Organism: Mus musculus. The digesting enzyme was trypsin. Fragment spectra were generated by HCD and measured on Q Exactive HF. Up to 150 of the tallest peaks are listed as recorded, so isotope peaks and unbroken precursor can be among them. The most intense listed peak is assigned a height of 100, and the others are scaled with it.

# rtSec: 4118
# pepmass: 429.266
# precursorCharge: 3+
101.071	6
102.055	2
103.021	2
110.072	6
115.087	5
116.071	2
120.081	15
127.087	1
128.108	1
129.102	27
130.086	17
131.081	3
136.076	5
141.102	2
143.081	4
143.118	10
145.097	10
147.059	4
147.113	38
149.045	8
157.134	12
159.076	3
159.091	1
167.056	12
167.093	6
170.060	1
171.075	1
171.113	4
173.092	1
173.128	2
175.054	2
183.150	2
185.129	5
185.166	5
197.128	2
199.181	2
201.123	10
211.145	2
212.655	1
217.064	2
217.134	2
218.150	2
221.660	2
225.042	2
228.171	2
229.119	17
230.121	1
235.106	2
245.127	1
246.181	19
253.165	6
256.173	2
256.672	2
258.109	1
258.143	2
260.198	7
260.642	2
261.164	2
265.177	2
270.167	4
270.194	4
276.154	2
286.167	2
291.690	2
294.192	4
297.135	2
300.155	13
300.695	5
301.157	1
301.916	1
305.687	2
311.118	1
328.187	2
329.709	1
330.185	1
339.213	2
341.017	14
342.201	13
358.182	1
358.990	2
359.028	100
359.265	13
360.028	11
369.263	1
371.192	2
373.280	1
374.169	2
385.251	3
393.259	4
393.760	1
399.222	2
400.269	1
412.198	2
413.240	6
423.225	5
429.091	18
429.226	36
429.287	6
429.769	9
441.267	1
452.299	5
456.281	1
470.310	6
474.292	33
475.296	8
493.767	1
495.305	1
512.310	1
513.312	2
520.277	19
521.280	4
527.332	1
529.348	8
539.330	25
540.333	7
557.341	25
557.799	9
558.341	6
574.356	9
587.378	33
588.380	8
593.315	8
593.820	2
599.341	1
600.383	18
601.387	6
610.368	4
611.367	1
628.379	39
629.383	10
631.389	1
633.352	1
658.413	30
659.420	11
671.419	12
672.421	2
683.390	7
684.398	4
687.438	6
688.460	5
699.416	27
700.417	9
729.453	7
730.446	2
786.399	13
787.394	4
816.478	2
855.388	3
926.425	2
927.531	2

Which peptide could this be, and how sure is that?
1. IRVTSAALDLVK (high)

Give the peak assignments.
127.087 b2-NH3++, 129.102 y1-H2O, 130.086 y1-NH3, 147.113 y1, 228.171 y2-H2O, 246.181 y2, 253.165 b2-NH3, 270.167 b5-H2O++, 270.194 b2, 294.192 y5++, 300.155 ALD internal, 301.157 ALD internal iso1, 305.687 b6-H2O++, 328.187 DLV internal, 329.709 y6++, 342.201 LDL internal, 359.265 y3, 369.263 b3, 371.192 AALD internal, 413.240 ALDL internal, 452.299 b4-H2O, 456.281 y4-H2O, 470.310 b4, 474.292 y4, 475.296 y4 iso1, 529.348 a5, 539.330 b5-H2O, 540.333 b5-H2O iso1, 557.341 b5, 558.341 b5 iso1, 587.378 y5, 588.380 y5 iso1, 600.383 a6, 601.387 a6 iso1, 610.368 b6-H2O, 611.367 b6-H2O iso1, 628.379 b6, 629.383 b6 iso1, 658.413 y6, 659.420 y6 iso1, 671.419 a7, 672.421 a7 iso1, 699.416 b7, 700.417 b7 iso1, 729.453 y7, 816.478 y8, 927.531 b9